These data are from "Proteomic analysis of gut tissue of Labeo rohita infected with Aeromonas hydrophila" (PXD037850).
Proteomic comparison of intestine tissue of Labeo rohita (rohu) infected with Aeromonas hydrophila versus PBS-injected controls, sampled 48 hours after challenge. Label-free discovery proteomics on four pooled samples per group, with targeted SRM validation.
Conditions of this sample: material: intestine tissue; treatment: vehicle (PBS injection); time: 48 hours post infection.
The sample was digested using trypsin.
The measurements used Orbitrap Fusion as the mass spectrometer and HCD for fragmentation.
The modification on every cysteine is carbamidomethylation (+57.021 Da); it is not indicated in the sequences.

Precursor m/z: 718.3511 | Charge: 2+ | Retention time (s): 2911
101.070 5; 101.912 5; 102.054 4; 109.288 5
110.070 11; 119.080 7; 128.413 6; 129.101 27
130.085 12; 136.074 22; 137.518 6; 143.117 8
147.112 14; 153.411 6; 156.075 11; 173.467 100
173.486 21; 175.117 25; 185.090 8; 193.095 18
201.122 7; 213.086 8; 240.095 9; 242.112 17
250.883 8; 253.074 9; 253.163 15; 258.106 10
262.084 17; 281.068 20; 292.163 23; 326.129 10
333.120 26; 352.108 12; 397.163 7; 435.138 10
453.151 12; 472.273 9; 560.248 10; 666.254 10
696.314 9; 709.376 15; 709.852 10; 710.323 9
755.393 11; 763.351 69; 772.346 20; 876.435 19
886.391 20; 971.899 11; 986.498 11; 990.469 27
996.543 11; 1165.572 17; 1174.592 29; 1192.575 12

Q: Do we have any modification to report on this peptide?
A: No, there is none to report.

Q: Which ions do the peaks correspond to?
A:
763.351: y7
1174.592: y11
990.469: y9
333.120: b3
175.117: y1
876.435: y8
262.084: b2
560.248: b5
102.054: imm(E)

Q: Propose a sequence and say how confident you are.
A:
1. TCALNIGTAETER, probability 0.90

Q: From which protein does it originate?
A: Desmoplakin-like isoform X1 (ROHU_014574, A0A498NST9), residues 1469 to 1481 (shared; other genes: 1).

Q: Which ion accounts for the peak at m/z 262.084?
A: That peak, m/z 262.084, is b2: the first 2 residues (TC), charge 1+.